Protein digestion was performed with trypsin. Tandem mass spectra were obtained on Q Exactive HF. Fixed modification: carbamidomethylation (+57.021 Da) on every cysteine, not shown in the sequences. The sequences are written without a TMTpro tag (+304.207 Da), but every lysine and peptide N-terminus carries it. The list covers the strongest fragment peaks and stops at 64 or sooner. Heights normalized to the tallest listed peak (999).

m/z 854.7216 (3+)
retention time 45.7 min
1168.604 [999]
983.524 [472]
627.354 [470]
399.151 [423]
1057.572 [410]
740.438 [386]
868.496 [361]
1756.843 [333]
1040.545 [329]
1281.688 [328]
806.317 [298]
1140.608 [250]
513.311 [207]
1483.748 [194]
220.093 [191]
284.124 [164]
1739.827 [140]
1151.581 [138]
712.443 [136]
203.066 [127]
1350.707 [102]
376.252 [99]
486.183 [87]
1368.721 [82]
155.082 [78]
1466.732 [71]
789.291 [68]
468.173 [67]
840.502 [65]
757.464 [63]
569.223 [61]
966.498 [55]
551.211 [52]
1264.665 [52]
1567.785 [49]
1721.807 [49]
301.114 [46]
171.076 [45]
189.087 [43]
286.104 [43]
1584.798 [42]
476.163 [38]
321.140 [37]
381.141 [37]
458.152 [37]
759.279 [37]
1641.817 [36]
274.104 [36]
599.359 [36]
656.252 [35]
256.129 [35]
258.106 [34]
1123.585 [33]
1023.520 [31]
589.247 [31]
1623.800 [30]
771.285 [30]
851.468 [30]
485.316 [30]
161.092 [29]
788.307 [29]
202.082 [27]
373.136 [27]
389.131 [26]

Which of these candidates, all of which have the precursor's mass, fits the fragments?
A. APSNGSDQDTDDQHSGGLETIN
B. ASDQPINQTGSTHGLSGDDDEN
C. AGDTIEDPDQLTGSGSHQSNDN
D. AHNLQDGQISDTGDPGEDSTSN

Option D: AHNLQDGQISDTGDPGEDSTSN.

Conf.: very high, 99%
Fragment annotation: 220.09 = y2; 321.14 = y3; 806.32 = y8; 376.25 = b1; 513.31 = b2; 627.35 = b3; 740.44 = b4; 868.50 = b5; 983.52 = b6; 1040.55 = b7; 1168.60 = b8; 1281.69 = b9; 1368.72 = b10; 1483.75 = b11; 1584.80 = b12; 1641.82 = b13; 1756.84 = b14; 202.08 = y2-H2O; 203.07 = y2-NH3; 788.31 = y8-H2O; 789.29 = y8-NH3; 851.47 = b5-NH3; 966.50 = b6-NH3; 1023.52 = b7-NH3; 1151.58 = b8-NH3; 1264.67 = b9-NH3; 1350.71 = b10-H2O; 1466.73 = b11-NH3; 1623.80 = b13-H2O; 1739.83 = b14-NH3; 485.32 = a2; 599.36 = a3; 712.44 = a4; 840.50 = a5; 1140.61 = a8; 155.08 = int(PG); 161.09 = int(ST-CO); 171.08 = int(ST-H2O); 189.09 = int(ST); 274.10 = int(DTG); 284.12 = int(PGE); 301.11 = int(QDG); 389.13 = int(DTGD); 399.15 = int(DPGE); 486.18 = int(PGEDS)